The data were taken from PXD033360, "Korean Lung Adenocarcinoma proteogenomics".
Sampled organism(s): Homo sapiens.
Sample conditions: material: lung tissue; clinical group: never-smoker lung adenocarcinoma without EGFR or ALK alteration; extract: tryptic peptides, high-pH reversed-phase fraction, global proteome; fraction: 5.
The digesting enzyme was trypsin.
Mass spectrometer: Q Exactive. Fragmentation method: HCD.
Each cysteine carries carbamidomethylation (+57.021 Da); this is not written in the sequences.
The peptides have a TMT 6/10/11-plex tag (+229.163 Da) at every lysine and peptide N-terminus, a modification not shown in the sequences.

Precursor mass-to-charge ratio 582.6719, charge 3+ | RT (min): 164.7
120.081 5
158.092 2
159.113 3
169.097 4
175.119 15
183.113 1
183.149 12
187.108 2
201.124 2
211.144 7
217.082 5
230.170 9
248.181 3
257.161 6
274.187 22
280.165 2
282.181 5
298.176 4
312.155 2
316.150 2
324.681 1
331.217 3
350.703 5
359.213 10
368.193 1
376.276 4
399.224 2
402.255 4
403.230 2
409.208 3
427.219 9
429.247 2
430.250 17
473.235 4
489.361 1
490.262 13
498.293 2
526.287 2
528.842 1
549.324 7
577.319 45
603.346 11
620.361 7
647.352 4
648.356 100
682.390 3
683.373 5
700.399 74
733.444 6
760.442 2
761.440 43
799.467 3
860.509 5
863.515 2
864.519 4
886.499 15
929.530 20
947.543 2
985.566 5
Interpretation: EAFAIVSVPLSEVR (prob. 99%)
PTMs: only the fixed ones
Elemental formula: C77[13C]4H133N18[15N]O23
Monoisotopic mass: 1744.9926 Da
Matched intensity: 93%
Bonds covered: 13 of 13
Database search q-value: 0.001
Species: Homo sapiens
Precursor neutral mass: 1744.994 Da
Matched peaks: 175.119 -> y(1)+; 274.187 -> y(2)+; 403.230 -> y(3)+; 490.262 -> y(4)+; 603.346 -> y(5)+; 700.399 -> y(6)+; 350.703 -> y(6)++; 799.467 -> y(7)+; 886.499 -> y(8)+; 985.566 -> y(9)+; 359.213 -> b(1)+; 430.250 -> b(2)+; 577.319 -> b(3)+; 648.356 -> b(4)+; 761.440 -> b(5)+; 860.509 -> b(6)+; 947.543 -> b(7)+; 158.092 -> y(1)-NH3+; 257.161 -> y(2)-NH3+; 473.235 -> y(4)-NH3+; 682.390 -> y(6)-H2O+; 683.373 -> y(6)-NH3+; 929.530 -> b(7)-H2O+; 331.217 -> a(1)+; 402.255 -> a(2)+; 549.324 -> a(3)+; 620.361 -> a(4)+; 733.444 -> a(5)+; 159.113 -> VS-CO internal; 169.097 -> VS-H2O internal; 183.113 -> LS-H2O internal; 183.149 -> PL-CO internal; 187.108 -> VS internal; 201.124 -> LS internal; 211.144 -> PL internal; 217.082 -> SE internal; 280.165 -> PLS-H2O internal; 298.176 -> PLS internal; 316.150 -> SEV internal; 427.219 -> PLSE internal; 526.287 -> PLSEV internal; 120.081 -> immonium F; 230.170 -> tag ion